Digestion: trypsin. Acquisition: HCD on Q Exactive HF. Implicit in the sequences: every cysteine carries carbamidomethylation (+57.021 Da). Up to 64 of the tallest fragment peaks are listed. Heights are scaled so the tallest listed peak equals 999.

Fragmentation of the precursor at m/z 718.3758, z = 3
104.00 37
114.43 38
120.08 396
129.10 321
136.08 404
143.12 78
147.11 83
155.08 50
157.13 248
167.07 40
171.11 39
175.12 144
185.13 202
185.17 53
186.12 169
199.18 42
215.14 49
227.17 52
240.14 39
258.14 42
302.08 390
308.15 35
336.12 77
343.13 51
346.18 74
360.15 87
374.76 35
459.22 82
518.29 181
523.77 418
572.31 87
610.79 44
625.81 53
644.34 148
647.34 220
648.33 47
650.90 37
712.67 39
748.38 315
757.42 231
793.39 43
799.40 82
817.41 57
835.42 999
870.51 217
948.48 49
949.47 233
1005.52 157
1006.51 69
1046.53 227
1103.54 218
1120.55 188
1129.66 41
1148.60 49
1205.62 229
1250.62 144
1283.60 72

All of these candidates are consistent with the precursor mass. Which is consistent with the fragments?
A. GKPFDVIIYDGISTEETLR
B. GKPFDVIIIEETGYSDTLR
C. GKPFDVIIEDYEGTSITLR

A
b and y ion matches: 14 for A, 6 for B and 6 for C.

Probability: 99%
Fragment assignments: imm(F) = 120.08, imm(Y) = 136.08, GI-CO internal = 143.12, GI internal = 171.11, y1 = 175.12, b2 = 186.12, II-CO internal = 199.18, TL internal = 215.14, II internal = 227.17, GIS-H2O internal = 240.14, GIS internal = 258.14, YDG internal = 336.12, PFD internal = 360.15, PFDV internal = 459.22, y4 = 518.29, PFDVI internal = 572.31, b6 = 644.34, y5 = 647.34, y6 = 748.38, b7 = 757.42, y7-H2O = 817.41, y7 = 835.42, b8 = 870.51, y9 = 1005.52, y10 = 1120.55, b10 = 1148.60, b11 = 1205.62, y11 = 1283.60